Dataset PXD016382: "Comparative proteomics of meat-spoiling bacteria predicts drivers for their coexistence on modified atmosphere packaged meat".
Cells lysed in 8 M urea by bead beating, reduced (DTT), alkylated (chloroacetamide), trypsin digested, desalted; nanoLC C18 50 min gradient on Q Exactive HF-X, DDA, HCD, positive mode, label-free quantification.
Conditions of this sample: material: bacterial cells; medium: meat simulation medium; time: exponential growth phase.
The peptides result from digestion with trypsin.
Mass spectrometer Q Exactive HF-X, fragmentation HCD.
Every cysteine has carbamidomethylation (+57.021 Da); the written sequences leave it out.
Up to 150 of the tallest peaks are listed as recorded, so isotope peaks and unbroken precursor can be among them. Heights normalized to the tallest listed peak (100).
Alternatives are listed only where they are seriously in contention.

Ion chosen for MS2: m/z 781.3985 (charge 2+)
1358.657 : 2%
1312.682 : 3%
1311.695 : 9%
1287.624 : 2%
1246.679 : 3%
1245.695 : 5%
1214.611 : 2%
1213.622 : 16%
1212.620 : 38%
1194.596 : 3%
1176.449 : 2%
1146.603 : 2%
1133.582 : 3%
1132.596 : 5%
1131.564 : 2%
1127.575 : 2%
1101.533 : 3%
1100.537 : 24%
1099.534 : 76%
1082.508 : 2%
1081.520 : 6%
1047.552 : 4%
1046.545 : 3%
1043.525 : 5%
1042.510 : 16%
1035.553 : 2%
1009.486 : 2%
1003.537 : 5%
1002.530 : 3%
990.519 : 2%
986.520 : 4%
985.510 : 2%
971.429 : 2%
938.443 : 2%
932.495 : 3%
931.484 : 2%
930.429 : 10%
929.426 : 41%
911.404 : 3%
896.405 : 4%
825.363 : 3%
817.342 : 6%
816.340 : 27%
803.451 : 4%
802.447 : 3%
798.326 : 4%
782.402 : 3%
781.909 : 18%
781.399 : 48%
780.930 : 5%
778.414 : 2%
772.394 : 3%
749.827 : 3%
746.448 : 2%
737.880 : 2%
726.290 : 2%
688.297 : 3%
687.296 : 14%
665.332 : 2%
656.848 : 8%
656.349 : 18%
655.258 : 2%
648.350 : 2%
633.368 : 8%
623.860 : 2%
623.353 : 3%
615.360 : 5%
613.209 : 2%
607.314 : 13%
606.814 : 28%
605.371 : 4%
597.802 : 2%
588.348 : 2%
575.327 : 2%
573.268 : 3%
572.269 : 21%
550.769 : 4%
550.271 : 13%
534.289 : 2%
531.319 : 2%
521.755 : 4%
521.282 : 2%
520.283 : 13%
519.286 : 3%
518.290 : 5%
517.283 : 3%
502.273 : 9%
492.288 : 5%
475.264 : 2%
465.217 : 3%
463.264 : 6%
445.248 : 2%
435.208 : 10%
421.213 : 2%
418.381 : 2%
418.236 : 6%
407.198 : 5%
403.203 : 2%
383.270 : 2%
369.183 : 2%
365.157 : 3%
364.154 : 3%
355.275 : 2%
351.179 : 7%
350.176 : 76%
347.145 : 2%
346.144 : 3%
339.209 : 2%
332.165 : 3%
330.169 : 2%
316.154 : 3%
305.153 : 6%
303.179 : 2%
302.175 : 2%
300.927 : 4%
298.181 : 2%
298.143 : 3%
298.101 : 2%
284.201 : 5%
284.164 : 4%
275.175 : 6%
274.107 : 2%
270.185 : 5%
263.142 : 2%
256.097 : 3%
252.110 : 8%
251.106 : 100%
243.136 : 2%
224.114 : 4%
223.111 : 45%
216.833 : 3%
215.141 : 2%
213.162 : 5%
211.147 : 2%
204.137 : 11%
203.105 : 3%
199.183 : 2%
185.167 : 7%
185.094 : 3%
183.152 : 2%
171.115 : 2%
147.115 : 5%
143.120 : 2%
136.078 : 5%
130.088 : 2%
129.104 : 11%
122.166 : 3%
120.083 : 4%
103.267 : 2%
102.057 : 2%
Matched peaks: 102.057 = Imm-E | 129.104 = y1-H2O | 130.088 = y1-NH3 | 136.078 = Imm-Y | 143.120 = LG-CO internal | 147.115 = y1 | 171.115 = LG internal | 185.167 = VL-CO internal | 204.137 = y2 | 213.162 = VL internal | 215.141 = LE-CO internal | 223.111 = a2 | 224.114 = a2 M+1 | 243.136 = LE internal | 251.106 = b2 | 252.110 = b2 M+1 | 263.142 = YV internal | 270.185 = VLG internal | 275.175 = y3 | 284.201 = LGL internal | 298.101 = HC internal | 332.165 = b3-H2O | 350.176 = b3 | 351.179 = b3 M+1 | 383.270 = VLGL internal | 435.208 = y4 | 445.248 = b4-H2O | 463.264 = b4 | 465.217 = y8++ | 492.288 = a5 | 502.273 = b5-H2O | 520.283 = b5 | 521.282 = b5 M+1 | 521.755 = y9++ | 550.271 = y10++ | 550.769 = y10++ M+1 | 572.269 = y5 | 573.268 = y5 M+1 | 597.802 = y11-H2O++ | 605.371 = a6 | 606.814 = y11++ | 607.314 = y11++ M+1 | 615.360 = b6-H2O | 633.368 = b6 | 656.349 = y12++ | 656.848 = y12++ M+1 | 687.296 = y6 | 688.297 = y6 M+1 | 737.880 = y13++ | 746.448 = b7 | 772.394 = p-H2O++ | 781.399 = p++ | 798.326 = y7-H2O | 816.340 = y7 | 817.342 = y7 M+1 | 929.426 = y8 | 930.429 = y8 M+1 | 990.519 = b9 | 1042.510 = y9 | 1081.520 = y10-H2O | 1082.508 = y10-NH3 | 1099.534 = y10 | 1100.537 = y10 M+1 | 1101.533 = y10 M+2 | 1212.620 = y11 | 1213.622 = y11 M+1 | 1287.624 = b11 | 1311.695 = y12 | 1358.657 = b12
Best match: SYVLGLLEDHCAGK (99%)
Mods: only the fixed ones
Bonds covered: 13 of 13
Source protein: asparagine synthase (glutamine-hydrolyzing) (asnB, A0AAW9JPU1)
Residues: 580-593
Neutral mass: 1560.782 Da